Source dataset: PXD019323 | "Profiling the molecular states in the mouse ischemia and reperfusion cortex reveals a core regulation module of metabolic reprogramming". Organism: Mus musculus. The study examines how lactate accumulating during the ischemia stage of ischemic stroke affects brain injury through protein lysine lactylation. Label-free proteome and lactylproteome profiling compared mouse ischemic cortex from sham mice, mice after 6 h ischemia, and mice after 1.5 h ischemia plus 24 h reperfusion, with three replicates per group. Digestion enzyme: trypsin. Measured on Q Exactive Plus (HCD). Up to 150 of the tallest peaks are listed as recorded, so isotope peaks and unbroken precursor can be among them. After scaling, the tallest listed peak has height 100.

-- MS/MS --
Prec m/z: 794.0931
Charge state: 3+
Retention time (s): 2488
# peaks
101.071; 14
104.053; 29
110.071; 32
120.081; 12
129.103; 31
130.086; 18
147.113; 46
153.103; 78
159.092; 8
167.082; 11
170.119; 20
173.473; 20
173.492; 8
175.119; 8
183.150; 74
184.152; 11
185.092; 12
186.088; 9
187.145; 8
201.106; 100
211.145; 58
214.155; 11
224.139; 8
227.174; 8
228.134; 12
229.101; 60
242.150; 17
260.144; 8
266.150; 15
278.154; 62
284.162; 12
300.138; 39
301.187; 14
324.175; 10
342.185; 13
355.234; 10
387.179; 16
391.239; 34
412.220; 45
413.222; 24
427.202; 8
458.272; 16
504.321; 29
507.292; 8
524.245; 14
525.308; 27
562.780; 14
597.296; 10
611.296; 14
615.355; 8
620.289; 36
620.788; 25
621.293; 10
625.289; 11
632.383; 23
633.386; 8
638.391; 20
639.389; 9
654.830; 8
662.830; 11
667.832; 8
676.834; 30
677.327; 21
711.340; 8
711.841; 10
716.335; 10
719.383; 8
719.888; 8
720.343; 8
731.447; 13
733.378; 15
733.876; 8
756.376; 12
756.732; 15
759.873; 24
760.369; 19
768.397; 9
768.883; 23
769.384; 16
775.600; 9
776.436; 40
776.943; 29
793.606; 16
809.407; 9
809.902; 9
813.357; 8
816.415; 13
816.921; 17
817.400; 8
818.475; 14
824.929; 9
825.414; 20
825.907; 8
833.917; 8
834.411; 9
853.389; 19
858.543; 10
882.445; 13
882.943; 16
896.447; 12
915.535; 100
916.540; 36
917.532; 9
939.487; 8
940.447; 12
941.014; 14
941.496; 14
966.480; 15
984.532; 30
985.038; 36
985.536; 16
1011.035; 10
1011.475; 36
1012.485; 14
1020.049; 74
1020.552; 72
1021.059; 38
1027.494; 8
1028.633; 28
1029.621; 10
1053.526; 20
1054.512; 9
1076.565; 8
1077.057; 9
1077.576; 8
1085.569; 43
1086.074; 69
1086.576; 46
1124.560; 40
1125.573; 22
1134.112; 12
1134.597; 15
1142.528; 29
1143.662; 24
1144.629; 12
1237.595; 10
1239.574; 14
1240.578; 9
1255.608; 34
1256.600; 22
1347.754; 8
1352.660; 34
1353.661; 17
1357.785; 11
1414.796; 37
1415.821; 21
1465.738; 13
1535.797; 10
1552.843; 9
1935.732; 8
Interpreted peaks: 147.11 y1+ +K, 278.15 y2+ +M, 391.24 y3+ +L, 504.32 y4+ +L, 632.38 y5+ +Q, 731.45 y6+ +V, 818.48 y7+ +S, 915.54 y8+ +P, 458.27 y8++, 1028.63 y9+ +L, 1143.66 y10+ +D, 1357.79 y11+ +K(hib), 1414.80 y12+ +G, 776.44 y13++ +H, 941.01 y16++ +SLE, 984.53 y17++ +S, 1020.05 y18++ +A, 1085.57 y19++ +M, 1134.11 y20++ +P, 211.15 b2+ +LP, 342.19 b3+ +M, 966.48 b9+, 1352.66 b12+ +GK(hib)D, 676.83 b12++, 1465.74 b13+ +L, 733.38 b13++, 825.41 b15++ +PS, 129.10 y1-H2O+, 130.09 y1-NH3+, 260.14 y2-H2O+, 615.36 y5-NH3+, 1011.04 y18-H2O++, 1076.57 y19-H2O++, 324.18 b3-H2O+, 667.83 b12-H2O++, 816.42 b15-H2O++, 183.15 a2+, 167.08 PS-H2O internal, 185.09 PS internal, 201.11 PM-CO internal, 214.16 QL-CO internal, 227.17 LL internal, 228.13 VQ internal, 229.10 PM internal, 242.15 QL internal, 266.15 PSV-H2O internal, 284.16 PSV internal, 300.14 PMA internal, 355.23 QLL internal, 412.22 PSVQ internal, 524.25 HGK(hib)D internal, 525.31 PSVQL internal, 638.39 PSVQLL internal, 101.07 Q immonium, 104.05 M immonium, 110.07 H immonium, 184.15 a2+ isotope, 413.22 PSVQ internal isotope, 633.39 y5+ isotope, 639.39 PSVQLL internal isotope, 733.88 b13++ isotope, 776.94 y13++ isotope, 816.92 b15-H2O++ isotope, 916.54 y8+ isotope, 985.04 y17++ isotope, 985.54 y17++ 2nd isotope, 1020.55 y18++ isotope, 1021.06 y18++ 2nd isotope, 1077.06 y19-H2O++ isotope, 1086.07 y19++ isotope, 1086.58 y19++ 2nd isotope, 1353.66 b12+ isotope
Likeliest peptide: LPMASSLEHGK(hib)DLPSVQLLMK
How sure: moderate
Observed mass: 2379.257 Da